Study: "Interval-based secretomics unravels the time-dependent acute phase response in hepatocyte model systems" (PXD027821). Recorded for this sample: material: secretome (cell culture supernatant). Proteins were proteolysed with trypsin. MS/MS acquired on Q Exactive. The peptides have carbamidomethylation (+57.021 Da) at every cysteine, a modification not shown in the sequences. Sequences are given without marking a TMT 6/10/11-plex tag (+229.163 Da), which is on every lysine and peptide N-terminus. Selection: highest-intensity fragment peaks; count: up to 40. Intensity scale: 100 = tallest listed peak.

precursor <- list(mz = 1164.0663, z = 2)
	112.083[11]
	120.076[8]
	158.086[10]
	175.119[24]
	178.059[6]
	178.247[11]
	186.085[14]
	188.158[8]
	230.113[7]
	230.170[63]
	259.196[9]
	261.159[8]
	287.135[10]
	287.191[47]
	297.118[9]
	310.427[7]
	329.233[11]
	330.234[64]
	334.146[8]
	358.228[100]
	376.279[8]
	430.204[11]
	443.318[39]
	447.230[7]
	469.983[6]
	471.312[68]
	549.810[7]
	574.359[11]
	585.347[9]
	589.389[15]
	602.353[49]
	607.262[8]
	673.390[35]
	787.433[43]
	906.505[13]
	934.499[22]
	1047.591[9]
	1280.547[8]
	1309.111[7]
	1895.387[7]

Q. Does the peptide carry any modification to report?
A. Negative.

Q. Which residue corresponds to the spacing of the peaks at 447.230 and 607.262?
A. Taking the difference yields 160.032, in agreement with cysteine (C) with carbamidomethylation, residue mass 160.031.

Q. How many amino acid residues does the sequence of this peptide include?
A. Its length is 19 residues.

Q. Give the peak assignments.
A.
358.23  b2
471.31  b3
330.23  a2
230.17  intact tag
602.35  b4
287.19  b1
787.43  b6
443.32  a3
673.39  b5
175.12  y1
934.50  b7
186.09  AN internal
906.51  a7
574.36  a4
430.20  y4-NH3
287.14  TQG internal
259.20  a1
1047.59  b8
607.26  y5
1280.55  y11
261.16  FL internal
230.11  TQ internal
447.23  y4

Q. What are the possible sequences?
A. GALMANFLTQGQVCCNGTR
Match confidence: high
Next best: nothing close

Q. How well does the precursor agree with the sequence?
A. The theoretical value, m/z 1164.0664, yields a relative error of -0.1 ppm.

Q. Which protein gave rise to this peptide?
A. 4-trimethylaminobutyraldehyde dehydrogenase (ALDH9A1, P49189), residues 275 to 293.